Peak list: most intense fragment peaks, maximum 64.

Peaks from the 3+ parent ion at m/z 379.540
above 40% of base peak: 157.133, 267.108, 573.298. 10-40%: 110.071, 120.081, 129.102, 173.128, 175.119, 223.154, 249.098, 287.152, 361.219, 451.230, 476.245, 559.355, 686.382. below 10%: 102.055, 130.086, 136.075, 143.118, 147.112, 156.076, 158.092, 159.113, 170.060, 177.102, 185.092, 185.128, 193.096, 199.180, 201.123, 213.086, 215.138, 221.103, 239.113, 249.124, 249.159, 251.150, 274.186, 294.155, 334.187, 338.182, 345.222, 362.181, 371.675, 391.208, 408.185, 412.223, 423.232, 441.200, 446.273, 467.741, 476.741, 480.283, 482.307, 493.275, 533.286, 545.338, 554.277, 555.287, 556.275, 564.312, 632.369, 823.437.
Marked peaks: 102.055 (immonium E), 110.071 (immonium H), 157.133 (a2+), 158.092 (y1-NH3+), 175.119 (y1+), 185.092 (int. PD-CO), 185.128 (b2+), 213.086 (int. PD), 223.154 (int. HI-CO), 239.113 (int. EH-CO), 249.098 (int. EH-H2O), 251.150 (int. HI), 267.108 (int. EH), 274.186 (y2+), 287.152 (y5++), 361.219 (y3+), 412.223 (y7++), 423.232 (a4+), 451.230 (b4+), 467.741 (y8-H2O++), 476.245 (y4+), 476.741 (y8++), 493.275 (int. LEHI), 533.286 (y9++), 555.287 (y5-H2O+), 556.275 (y5-NH3+), 564.312 (b5+), 573.298 (y5+), 686.382 (y6+), 823.437 (y7+)
Proposed peptides:
- ALEHIPDSVR - confident
PTMs: none; Calculated mass: 1135.5986 Da; Bond coverage: 9 of 9; Measured neutral mass: 1135.598 Da

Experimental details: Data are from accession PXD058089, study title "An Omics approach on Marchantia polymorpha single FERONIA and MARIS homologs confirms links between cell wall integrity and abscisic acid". Organism(s): Marchantia polymorpha. Sample details: run type: fraction series; material: thallus with rhizoids; pooled conditions: Tak-1, Tak-2, Mpfer-1, Mpmri-1; extract: strong cation exchange fractionation; fraction: SCX fraction 8. The peptides come from proteins digested with trypsin. Instrument: Q Exactive Plus; fragmentation: HCD.